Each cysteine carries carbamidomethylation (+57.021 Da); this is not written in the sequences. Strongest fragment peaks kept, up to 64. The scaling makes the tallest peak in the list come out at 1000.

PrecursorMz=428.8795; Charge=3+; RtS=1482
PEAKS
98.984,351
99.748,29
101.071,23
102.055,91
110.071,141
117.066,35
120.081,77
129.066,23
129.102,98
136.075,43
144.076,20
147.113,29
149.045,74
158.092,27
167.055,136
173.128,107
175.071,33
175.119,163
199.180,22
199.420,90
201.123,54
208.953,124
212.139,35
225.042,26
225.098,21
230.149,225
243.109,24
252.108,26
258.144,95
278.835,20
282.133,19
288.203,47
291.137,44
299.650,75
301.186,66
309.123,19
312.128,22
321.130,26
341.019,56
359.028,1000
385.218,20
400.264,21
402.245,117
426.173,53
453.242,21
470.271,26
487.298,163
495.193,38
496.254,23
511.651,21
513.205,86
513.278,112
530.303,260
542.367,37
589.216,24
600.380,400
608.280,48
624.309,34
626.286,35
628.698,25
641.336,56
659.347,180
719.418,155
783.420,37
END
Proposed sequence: SSHNSLEQNLR (prob. 0.99)
Modified residues: none | Elemental formula: C51H85N19O20 | Precursor mass error: -4.0 ppm | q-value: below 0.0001
Fragment assignments: 101.071 -> imm(Q) | 102.055 -> imm(E) | 110.071 -> imm(H) | 158.092 -> y1-NH3 | 175.071 -> b2 | 175.119 -> y1 | 288.203 -> y2 | 312.128 -> b3 | 385.218 -> y3-NH3 | 402.245 -> y3 | 426.173 -> b4 | 495.193 -> b5-H2O | 513.205 -> b5 | 513.278 -> y4-NH3 | 530.303 -> y4 | 608.280 -> b6-H2O | 626.286 -> b6 | 641.336 -> y5-H2O | 659.347 -> y5

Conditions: Sample species: Schistosoma mansoni. Conditions of this sample: material: esophageal fragment of adult worm; time: adult, 45 days after mouse infection. Enzymatic digestion was performed using trypsin. Instrument used: Q Exactive HF.